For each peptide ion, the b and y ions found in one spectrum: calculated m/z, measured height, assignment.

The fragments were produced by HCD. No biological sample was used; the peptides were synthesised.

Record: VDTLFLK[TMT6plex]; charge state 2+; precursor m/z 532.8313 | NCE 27
(215.103 11) (b2)
(316.150 37) (b3)
(376.276 60) (y1)
(425.784 2) (y5++)
(429.234 8) (b4)
(489.360 88) (y2)
(576.303 7) (b5)
(636.428 100) (y3)
(749.512 14) (y4)
(850.560 3) (y5)
(965.587 2) (y6)

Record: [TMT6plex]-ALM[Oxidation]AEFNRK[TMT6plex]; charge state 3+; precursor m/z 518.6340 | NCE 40
(266.692 5) (y2++)
(301.207 82) (b1)
(323.714 11) (y3++)
(376.276 100) (y1)
(397.248 97) (y4++)
(414.291 79) (b2)
(461.769 11) (y5++)
(561.327 25) (b3)
(589.813 8) (b8++)
(627.347 8) (y8++)
(632.364 26) (b4)
(761.406 12) (b5)
(793.488 8) (y4)
(922.531 10) (y5)
(993.568 10) (y6)
(1022.518 4) (b7)

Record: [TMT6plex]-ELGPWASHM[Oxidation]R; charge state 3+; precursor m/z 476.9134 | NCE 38
(175.119 6) (y1)
(230.110 3) (y3++)
(273.626 3) (y4++)
(309.145 2) (y5++)
(322.154 3) (y2)
(359.213 17) (b1)
(459.213 4) (y3)
(472.297 15) (b2)
(529.318 100) (b3)
(546.245 8) (y4)
(554.293 8) (b8++)
(617.282 8) (y5)
(626.371 3) (b4)
(803.362 2) (y6)
(812.450 3) (b5)

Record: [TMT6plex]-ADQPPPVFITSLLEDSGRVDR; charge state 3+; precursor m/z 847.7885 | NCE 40
(175.119 33) (y1)
(195.111 4) (y3++)
(290.146 2) (y2)
(301.207 9) (b1)
(345.188 27) (y6++)
(389.214 4) (y3)
(402.702 4) (y7++)
(416.234 58) (b2)
(523.765 2) (y9++)
(544.293 100) (b3)
(580.307 1) (y10++)
(623.823 3) (y11++)
(641.346 17) (b4)
(674.347 3) (y12++)
(689.369 7) (y6)
(730.889 2) (y13++)
(738.398 4) (b5)
(804.396 5) (y7)
(835.451 1) (b6)
(902.484 5) (y16++)
(934.520 25) (b7)
(951.010 11) (y17++)
(999.536 8) (y18++)
(1046.522 2) (y9)
(1063.566 2) (y19++)
(1081.588 14) (b8)
(1121.079 1) (y20++)
(1184.123 2) (b20++)
(1194.672 3) (b9)
(1246.639 2) (y11)
(1347.686 2) (y12)

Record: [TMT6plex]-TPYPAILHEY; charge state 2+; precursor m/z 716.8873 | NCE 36
(182.081 2) (y1)
(311.124 1) (y2)
(331.218 31) (b1)
(448.183 31) (y3)
(561.267 6) (y4)
(561.829 6) (b8++)
(591.334 47) (b3)
(626.350 6) (b9++)
(674.351 2) (y5)
(688.387 3) (b4)
(759.424 100) (b5)
(842.441 4) (y7)
(872.508 87) (b6)
(985.592 70) (b7)
(1102.557 2) (y9)

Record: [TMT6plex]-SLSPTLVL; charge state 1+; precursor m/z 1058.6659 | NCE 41
(231.170 3) (y2)
(317.202 100) (b1)
(430.286 70) (b2)
(517.318 72) (b3)
(614.371 5) (b4)
(715.419 36) (b5)
(828.503 8) (b6)

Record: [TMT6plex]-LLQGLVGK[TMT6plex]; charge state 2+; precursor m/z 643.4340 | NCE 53
(343.254 100) (b1)
(376.276 13) (y1)
(433.297 28) (y2)
(456.338 27) (b2)
(532.366 11) (y3)
(584.397 19) (b3)
(641.418 18) (b4)
(645.450 2) (y4)
(702.471 4) (y5)
(754.502 3) (b5)

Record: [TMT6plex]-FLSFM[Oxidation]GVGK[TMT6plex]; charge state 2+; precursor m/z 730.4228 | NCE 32
(376.276 21) (y1)
(377.239 100) (b1)
(433.297 79) (y2)
(490.323 88) (b2)
(532.366 17) (y3)
(577.355 59) (b3)
(589.387 70) (y4)
(724.423 41) (b4)
(736.422 19) (y5)
(871.459 18) (b5)
(883.491 17) (y6)
(928.480 10) (b6)
(970.523 39) (y7)
(1027.548 17) (b7)
(1083.607 27) (y8)
(1084.570 13) (b8)

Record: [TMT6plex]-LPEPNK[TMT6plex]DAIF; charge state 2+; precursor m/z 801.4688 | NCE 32
(343.254 100) (b1)
(440.307 2) (b2)
(517.298 7) (y7++)
(569.350 24) (b3)
(626.869 50) (b7++)
(630.345 10) (y9++)
(662.387 27) (b8++)
(718.929 33) (b9++)
(780.445 1) (b5)
(822.492 3) (y5)
(936.535 1) (y6)
(1033.588 25) (y7)
(1162.631 2) (y8)
(1259.683 54) (y9)

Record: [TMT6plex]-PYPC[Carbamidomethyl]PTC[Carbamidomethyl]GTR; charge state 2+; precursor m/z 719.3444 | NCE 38
(175.119 39) (y1)
(276.167 3) (y2)
(327.223 6) (b1)
(333.188 10) (y3)
(490.286 86) (b2)
(493.219 7) (y4)
(594.266 3) (y5)
(691.319 23) (y6)
(747.370 44) (b4)
(851.350 8) (y7)
(945.470 11) (b6)
(948.403 100) (y8)
(1105.501 6) (b7)
(1111.466 18) (y9)
(1162.522 3) (b8)

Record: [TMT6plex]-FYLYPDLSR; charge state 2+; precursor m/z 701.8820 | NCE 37
(175.119 38) (y1)
(262.151 6) (y2)
(375.235 100) (y3)
(377.239 38) (b1)
(490.262 3) (y4)
(540.302 47) (b2)
(587.315 20) (y5)
(653.386 67) (b3)
(750.378 16) (y6)
(816.449 51) (b4)
(863.462 15) (y7)
(1026.526 32) (y8)
(1028.529 44) (b6)
(1141.613 3) (b7)

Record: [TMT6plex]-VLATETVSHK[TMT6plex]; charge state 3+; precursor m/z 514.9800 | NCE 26
(257.171 62) (y2++)
(300.687 94) (y3++)
(350.221 10) (y4++)
(376.276 69) (y1)
(400.745 55) (y5++)
(465.266 8) (y6++)
(513.335 77) (y2)
(584.332 28) (b9++)
(600.367 100) (y3)
(614.407 22) (b4)
(699.435 8) (y4)
(743.450 43) (b5)
(844.498 56) (b6)
(943.566 27) (b7)
(1030.598 29) (b8)

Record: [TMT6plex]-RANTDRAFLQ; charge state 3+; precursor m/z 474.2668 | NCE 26
(147.076 100) (y1)
(193.639 10) (b1++)
(229.158 3) (b2++)
(260.160 20) (y2)
(286.179 3) (b3++)
(336.703 7) (b4++)
(394.217 70) (b5++)
(472.267 13) (b6++)
(507.786 7) (b7++)
(571.351 3) (b3)
(581.320 40) (b8++)
(634.367 33) (y5)
(637.862 73) (b9++)
(749.394 7) (y6)
(787.426 3) (b5)
(850.442 7) (y7)
(964.485 3) (y8)
(1035.522 7) (y9)